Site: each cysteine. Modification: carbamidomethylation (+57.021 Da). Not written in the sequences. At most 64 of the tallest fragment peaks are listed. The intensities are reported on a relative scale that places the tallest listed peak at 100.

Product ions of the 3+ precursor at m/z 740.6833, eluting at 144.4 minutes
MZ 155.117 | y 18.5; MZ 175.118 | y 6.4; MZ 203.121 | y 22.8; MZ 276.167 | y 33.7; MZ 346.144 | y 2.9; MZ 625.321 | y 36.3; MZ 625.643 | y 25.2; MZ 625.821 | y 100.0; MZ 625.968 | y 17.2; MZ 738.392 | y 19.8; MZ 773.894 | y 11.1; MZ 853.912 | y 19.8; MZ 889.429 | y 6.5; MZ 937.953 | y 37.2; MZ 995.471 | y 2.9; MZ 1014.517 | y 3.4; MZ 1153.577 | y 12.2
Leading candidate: VMDPACGTGGFLTCAIEHKR, probability 0.90
Modified residues: only the fixed ones
Precursor mass error: -0.2 ppm
Share of listed intensity explained: 37%
Bonds covered: 7 of 19
Protein match: site-specific DNA-methyltransferase (adenine-specific) (hsdM, Q88DS8)
Measured neutral mass: 2219.028 Da
Labelled peaks: 175.118 y1 | 203.121 a2 | 346.144 b3 | 625.643 y17+++ | 773.894 y14++ | 853.912 y15++ | 889.429 y16++ | 937.953 y17++ | 995.471 y18++ | 1014.517 y8

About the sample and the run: Organism: Pseudomonas putida KT2440. Digestion enzyme: trypsin. Data were collected on LTQ Orbitrap XL.